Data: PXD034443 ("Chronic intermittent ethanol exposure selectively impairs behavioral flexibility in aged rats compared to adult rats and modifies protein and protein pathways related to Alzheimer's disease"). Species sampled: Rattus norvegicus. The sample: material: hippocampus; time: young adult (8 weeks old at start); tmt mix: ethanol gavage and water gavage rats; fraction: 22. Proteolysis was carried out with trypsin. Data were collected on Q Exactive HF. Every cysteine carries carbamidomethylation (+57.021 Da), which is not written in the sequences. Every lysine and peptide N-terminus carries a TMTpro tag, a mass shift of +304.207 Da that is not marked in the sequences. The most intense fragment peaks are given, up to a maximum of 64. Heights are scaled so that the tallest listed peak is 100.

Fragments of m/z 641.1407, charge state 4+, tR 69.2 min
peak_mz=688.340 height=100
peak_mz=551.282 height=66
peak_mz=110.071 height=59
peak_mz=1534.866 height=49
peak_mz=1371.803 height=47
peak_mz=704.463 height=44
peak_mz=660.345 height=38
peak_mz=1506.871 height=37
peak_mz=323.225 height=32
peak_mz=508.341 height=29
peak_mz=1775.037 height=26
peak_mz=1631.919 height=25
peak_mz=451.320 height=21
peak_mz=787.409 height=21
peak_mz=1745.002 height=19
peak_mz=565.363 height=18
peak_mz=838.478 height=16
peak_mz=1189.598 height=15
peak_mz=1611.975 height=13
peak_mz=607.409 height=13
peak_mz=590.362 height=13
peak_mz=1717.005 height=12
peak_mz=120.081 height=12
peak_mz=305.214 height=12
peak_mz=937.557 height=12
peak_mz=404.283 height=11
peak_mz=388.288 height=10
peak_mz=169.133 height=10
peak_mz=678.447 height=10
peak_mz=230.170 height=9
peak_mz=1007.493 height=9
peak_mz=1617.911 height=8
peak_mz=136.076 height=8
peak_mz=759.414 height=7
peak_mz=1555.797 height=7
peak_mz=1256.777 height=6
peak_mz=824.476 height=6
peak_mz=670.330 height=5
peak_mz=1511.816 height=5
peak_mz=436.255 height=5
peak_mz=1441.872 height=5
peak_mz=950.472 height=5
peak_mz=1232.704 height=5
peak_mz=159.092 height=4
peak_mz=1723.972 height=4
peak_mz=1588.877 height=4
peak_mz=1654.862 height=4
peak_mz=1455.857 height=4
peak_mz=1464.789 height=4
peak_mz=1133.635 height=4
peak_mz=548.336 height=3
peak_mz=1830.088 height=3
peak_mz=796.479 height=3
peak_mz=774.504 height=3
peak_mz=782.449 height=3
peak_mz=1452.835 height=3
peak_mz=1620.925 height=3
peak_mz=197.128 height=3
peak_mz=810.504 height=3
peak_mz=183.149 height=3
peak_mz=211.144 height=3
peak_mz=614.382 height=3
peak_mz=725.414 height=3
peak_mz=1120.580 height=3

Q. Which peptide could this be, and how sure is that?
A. VWPHKDYPLIPVGK
Assignment confidence: confident

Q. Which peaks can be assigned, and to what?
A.
451.320	y1
508.341	y2
607.409	y3
704.463	y4
404.283	b1
590.362	b2
824.476	b4
1256.777	b5
1371.803	b6
1534.866	b7
1631.919	b8
1745.002	b9
796.479	a4
1506.871	a7
1717.005	a9
782.449	int. PHKD
110.071	imm. H
136.076	imm. Y
159.092	imm. W
305.214	cleaved tag